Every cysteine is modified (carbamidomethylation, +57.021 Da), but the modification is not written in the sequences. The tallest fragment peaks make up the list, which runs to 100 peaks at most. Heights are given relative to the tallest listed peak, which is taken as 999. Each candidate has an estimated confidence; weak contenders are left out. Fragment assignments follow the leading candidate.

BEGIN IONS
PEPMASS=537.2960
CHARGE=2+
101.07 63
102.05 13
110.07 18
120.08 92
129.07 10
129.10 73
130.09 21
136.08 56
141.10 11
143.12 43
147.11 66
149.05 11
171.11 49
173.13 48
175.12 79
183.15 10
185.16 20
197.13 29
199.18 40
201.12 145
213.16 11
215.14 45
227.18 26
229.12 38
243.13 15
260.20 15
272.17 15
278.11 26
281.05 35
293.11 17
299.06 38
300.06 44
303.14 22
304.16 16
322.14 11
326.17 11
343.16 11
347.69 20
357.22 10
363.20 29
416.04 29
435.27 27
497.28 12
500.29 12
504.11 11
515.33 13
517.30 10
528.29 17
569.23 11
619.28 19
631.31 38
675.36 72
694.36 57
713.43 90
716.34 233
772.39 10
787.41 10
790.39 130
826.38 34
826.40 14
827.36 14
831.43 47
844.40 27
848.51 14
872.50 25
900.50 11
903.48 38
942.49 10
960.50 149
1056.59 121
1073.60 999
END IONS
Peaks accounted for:
960.50 → y10
790.39 → y8
129.10 → y1-H2O
675.36 → y7
147.11 → y1
171.11 → b2
143.12 → a2
903.48 → y9
130.09 → y1-NH3
528.29 → parent-H2O++
260.20 → y2
517.30 → y5
942.49 → y10-H2O
772.39 → y8-H2O
Interpretation: IGIDGTADAIK - confident
PTMs: none
Formula: C46H80N12O17
Backbone bonds with an ion: 7 of 10
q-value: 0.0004
Measured neutral mass: 1072.577 Da

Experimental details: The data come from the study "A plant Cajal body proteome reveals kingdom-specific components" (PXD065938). The sample comes from Nicotiana benthamiana. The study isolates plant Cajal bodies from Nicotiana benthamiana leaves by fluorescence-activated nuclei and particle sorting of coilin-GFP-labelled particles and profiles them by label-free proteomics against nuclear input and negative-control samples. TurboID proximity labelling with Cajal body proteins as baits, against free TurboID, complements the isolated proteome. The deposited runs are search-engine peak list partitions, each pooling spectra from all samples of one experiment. The digestion used trypsin. Peaks come from MaxQuant's processed lists, in which most multiply charged fragments are given as 1+.